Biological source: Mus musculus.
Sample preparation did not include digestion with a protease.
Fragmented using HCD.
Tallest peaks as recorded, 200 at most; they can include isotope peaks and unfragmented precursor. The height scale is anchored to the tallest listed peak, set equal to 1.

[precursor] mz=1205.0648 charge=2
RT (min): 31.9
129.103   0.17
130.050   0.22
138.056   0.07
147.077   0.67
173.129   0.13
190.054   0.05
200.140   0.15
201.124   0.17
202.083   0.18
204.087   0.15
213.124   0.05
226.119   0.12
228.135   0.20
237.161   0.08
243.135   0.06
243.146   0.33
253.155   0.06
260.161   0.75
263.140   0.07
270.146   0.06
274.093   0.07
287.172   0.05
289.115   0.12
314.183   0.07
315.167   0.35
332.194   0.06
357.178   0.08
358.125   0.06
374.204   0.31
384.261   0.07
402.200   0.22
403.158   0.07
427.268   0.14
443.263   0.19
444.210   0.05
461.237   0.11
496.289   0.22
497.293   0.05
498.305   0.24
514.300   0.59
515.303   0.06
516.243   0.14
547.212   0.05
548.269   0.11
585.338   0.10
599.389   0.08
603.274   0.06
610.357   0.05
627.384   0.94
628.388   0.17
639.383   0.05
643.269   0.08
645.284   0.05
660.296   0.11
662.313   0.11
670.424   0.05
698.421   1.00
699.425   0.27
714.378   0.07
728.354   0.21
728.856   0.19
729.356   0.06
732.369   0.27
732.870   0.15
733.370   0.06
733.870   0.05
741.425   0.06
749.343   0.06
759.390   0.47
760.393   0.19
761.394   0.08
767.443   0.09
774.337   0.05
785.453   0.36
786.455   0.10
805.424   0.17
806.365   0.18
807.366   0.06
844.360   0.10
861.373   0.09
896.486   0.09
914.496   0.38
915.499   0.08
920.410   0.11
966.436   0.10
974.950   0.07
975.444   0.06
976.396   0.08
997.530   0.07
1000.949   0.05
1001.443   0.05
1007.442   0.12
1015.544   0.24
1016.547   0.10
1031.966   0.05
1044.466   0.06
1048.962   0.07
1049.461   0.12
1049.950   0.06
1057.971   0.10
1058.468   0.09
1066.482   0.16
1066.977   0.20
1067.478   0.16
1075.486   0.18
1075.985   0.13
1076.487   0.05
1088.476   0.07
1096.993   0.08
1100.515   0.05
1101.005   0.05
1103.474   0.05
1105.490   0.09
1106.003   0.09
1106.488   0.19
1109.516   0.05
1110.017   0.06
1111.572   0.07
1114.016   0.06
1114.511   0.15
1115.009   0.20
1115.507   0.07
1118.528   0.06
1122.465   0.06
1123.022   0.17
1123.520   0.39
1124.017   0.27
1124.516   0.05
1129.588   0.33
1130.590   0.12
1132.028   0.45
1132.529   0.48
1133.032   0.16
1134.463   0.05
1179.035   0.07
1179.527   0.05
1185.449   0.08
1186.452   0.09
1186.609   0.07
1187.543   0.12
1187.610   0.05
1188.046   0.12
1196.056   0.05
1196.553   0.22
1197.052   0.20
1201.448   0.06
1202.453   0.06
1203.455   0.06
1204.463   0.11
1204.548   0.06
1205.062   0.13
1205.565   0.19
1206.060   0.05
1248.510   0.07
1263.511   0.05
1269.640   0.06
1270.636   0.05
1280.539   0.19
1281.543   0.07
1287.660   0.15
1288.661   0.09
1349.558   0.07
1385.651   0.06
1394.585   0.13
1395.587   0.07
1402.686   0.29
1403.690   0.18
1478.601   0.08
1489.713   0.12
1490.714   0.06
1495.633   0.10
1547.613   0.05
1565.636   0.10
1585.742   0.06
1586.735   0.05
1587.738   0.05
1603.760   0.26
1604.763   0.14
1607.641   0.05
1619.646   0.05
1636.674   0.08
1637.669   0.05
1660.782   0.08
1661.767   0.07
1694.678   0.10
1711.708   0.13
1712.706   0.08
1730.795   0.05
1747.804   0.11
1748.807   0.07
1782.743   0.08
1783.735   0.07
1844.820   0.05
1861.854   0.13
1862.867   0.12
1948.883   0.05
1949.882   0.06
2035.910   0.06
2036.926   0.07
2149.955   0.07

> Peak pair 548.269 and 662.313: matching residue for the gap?
A gap of 114.044 fits asparagine (N), residue mass 114.043.

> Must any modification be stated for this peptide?
The answer is no.

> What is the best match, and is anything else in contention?
SINKALASETNGTDSNGSNSSNIQ
Estimated probability: 0.99
Other contenders: none

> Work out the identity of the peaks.
| m/z | ion |
|---|---|
| 147.077 | y(1)+ +Q |
| 260.161 | y(2)+ +I |
| 374.204 | y(3)+ +N |
| 461.237 | y(4)+ +S |
| 548.269 | y(5)+ +S |
| 662.313 | y(6)+ +N |
| 749.343 | y(7)+ +S |
| 806.365 | y(8)+ +G |
| 920.410 | y(9)+ +N |
| 1007.442 | y(10)+ +S |
| 1122.465 | y(11)+ +D |
| 1280.539 | y(13)+ +GT |
| 1394.585 | y(14)+ +N |
| 1495.633 | y(15)+ +T |
| 1711.708 | y(17)+ +SE |
| 1782.743 | y(18)+ +A |
| 201.124 | b(2)+ +SI |
| 315.167 | b(3)+ +N |
| 443.263 | b(4)+ +K |
| 514.300 | b(5)+ +A |
| 627.384 | b(6)+ +L |
| 698.421 | b(7)+ +A |
| 785.453 | b(8)+ +S |
| 914.496 | b(9)+ +E |
| 1015.544 | b(10)+ +T |
| 1129.588 | b(11)+ +N |
| 1186.609 | b(12)+ +G |
| 1287.660 | b(13)+ +T |
| 1402.686 | b(14)+ +D |
| 1489.713 | b(15)+ +S |
| 1603.760 | b(16)+ +N |
| 1660.782 | b(17)+ +G |
| 1747.804 | b(18)+ +S |
| 1861.854 | b(19)+ +N |
| 1948.883 | b(20)+ +S |
| 974.950 | b(20)++ |
| 2035.910 | b(21)+ +S |
| 2149.955 | b(22)+ +N |
| 1075.486 | b(22)++ |
| 1132.028 | b(23)++ +I |
| 130.050 | y(1)-NH3+ |
| 243.135 | y(2)-NH3+ |
| 357.178 | y(3)-NH3+ |
| 444.210 | y(4)-NH3+ |
| 645.284 | y(6)-NH3+ |
| 1263.511 | y(13)-NH3+ |
| 1478.601 | y(15)-NH3+ |
| 1607.641 | y(16)-NH3+ |
| 1694.678 | y(17)-NH3+ |
| 496.289 | b(5)-H2O+ |
| 610.357 | b(6)-NH3+ |
| 767.443 | b(8)-H2O+ |
| 896.486 | b(9)-H2O+ |
| 997.530 | b(10)-H2O+ |
| 1111.572 | b(11)-H2O+ |
| 1269.640 | b(13)-H2O+ |
| 1385.651 | b(14)-NH3+ |
| 1585.742 | b(16)-H2O+ |
| 1730.795 | b(18)-NH3+ |
| 1844.820 | b(19)-NH3+ |
| 966.436 | b(20)-NH3++ |
| 1066.482 | b(22)-H2O++ |
| 1123.022 | b(23)-H2O++ |
| 1123.520 | b(23)-NH3++ |
| 173.129 | a(2)+ |
| 287.172 | a(3)+ |
| 599.389 | a(6)+ |
| 670.424 | a(7)+ |
| 1196.056 | precursor-H2O++ |
| 1196.553 | precursor-NH3++ |
| 1205.062 | precursor++ |
| 200.140 | int KA |
| 202.083 | int SN |
| 228.135 | int IN |
| 243.146 | int NK |
| 289.115 | int SNS |
| 314.183 | int NKA |
| 384.261 | int KALA |
| 402.200 | int SSNI |
| 403.158 | int NSSN |
| 427.268 | int INKA |
| 497.293 | b(5)-H2O+ isotope |
| 515.303 | b(5)+ isotope |
| 628.388 | b(6)+ isotope |
| 699.425 | b(7)+ isotope |
| 786.455 | b(8)+ isotope |
| 807.366 | y(8)+ isotope |
| 915.499 | b(9)+ isotope |
| 975.444 | b(20)++ isotope |
| 1016.547 | b(10)+ isotope |
| 1066.977 | b(22)-H2O++ isotope |
| 1067.478 | b(22)-H2O++ 2nd isotope |
| 1075.985 | b(22)++ isotope |
| 1076.487 | b(22)++ 2nd isotope |
| 1124.017 | b(23)-NH3++ isotope |
| 1124.516 | b(23)-NH3++ 2nd isotope |
| 1130.590 | b(11)+ isotope |
| 1132.529 | b(23)++ isotope |
| 1133.032 | b(23)++ 2nd isotope |
| 1187.610 | b(12)+ isotope |
| 1197.052 | precursor-NH3++ isotope |
| 1205.565 | precursor++ isotope |
| 1206.060 | precursor++ 2nd isotope |
| 1270.636 | b(13)-H2O+ isotope |
| 1281.543 | y(13)+ isotope |
| 1288.661 | b(13)+ isotope |
| 1395.587 | y(14)+ isotope |
| 1403.690 | b(14)+ isotope |
| 1490.714 | b(15)+ isotope |
| 1586.735 | b(16)-H2O+ isotope |
| 1587.738 | b(16)-H2O+ 2nd isotope |
| 1604.763 | b(16)+ isotope |
| 1712.706 | y(17)+ isotope |
| 1748.807 | b(18)+ isotope |
| 1783.735 | y(18)+ isotope |
| 1862.867 | b(19)+ isotope |
| 1949.882 | b(20)+ isotope |
| 2036.926 | b(21)+ isotope |

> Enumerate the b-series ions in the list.
b2, b3, b4, b5, b6, b7, b8, b9, b10, b11, b12, b13, b14, b15, b16, b17, b18, b19, b20, b21, b22 and b23.

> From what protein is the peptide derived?
Protein phosphatase 3 catalytic subunit alpha (Ppp3ca, P63328), residues 498 to 521.